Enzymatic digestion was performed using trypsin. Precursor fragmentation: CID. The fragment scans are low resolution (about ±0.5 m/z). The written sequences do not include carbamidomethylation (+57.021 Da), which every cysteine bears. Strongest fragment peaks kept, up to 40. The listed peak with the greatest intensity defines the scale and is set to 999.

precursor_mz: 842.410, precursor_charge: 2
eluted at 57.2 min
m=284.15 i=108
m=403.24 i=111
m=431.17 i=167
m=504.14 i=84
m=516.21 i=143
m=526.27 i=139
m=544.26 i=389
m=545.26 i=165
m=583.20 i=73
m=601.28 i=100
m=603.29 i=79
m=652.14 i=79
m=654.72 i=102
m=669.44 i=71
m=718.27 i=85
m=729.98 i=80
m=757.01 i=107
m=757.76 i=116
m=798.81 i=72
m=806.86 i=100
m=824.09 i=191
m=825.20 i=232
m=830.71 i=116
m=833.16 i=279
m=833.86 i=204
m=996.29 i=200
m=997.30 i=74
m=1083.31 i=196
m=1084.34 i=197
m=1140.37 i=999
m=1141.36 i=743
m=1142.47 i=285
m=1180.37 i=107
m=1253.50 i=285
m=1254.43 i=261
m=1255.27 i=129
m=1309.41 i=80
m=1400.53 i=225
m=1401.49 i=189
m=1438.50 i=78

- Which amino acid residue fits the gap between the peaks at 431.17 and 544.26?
  The distance between the peaks is 113.09, which fits the residue mass of leucine or isoleucine (L/I), 113.08.

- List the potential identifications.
  SPVFLGSYDDVEEVK (prob. 95%) / SPVFLGSYDDVEDIK (prob. 5%)
Different peptides fit this precursor.

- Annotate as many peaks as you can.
  - b3+, 284.15
- a4+, 403.24
- b4+, 431.17
- y4+, 504.14
- a5+, 516.21
- b5-H2O+, 526.27
- b5+, 544.26
- b5+ 13C, 545.26
- b6-H2O+, 583.20
- b6+, 601.28
- y5+, 603.29
- y6+, 718.27
- y14++, 798.81
- y8+, 996.29
- y8+ 13C, 997.30
- y9+, 1083.31
- y10+, 1140.37
- y10+ 13C, 1141.36
- b11+, 1180.37
- y11+, 1253.50
- y11+ 13C, 1254.43
- b12+, 1309.41
- y12+, 1400.53
- y12+ 13C, 1401.49
- b13+, 1438.50